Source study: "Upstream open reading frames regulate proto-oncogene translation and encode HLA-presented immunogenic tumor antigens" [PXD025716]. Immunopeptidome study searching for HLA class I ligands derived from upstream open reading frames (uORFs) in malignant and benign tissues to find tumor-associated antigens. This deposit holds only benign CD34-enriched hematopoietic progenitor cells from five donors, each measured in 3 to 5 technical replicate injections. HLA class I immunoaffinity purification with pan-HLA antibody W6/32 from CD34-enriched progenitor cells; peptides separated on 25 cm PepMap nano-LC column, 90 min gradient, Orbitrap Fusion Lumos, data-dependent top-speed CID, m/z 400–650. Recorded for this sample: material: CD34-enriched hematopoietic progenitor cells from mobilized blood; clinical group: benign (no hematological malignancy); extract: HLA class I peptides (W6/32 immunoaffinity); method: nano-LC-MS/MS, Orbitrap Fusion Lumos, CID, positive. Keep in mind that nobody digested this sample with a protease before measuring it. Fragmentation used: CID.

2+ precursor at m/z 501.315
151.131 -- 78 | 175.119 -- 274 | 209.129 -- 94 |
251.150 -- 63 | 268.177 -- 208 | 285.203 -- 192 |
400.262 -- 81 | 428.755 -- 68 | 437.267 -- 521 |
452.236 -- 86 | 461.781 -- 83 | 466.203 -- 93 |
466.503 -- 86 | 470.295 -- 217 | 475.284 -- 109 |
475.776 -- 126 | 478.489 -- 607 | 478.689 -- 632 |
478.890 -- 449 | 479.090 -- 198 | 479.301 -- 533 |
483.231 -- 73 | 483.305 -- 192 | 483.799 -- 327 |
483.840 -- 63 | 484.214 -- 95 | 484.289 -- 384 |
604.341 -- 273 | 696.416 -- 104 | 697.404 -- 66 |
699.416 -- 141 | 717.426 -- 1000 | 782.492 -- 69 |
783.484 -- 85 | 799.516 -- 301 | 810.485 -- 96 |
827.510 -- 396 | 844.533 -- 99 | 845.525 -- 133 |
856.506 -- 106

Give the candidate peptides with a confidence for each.
KRLGTGTLR
How sure: high

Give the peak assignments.
175.119 = y1 | 268.177 = b2-NH3 | 285.203 = b2 | 428.755 = y8-NH3(2+) | 437.267 = y8(2+) | 604.341 = y6 | 696.416 = b7-H2O | 697.404 = b7-NH3 | 699.416 = y7-H2O | 717.426 = y7 | 799.516 = a8 | 810.485 = b8-NH3 | 827.510 = b8 | 856.506 = y8-NH3

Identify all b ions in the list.
b2 and b8.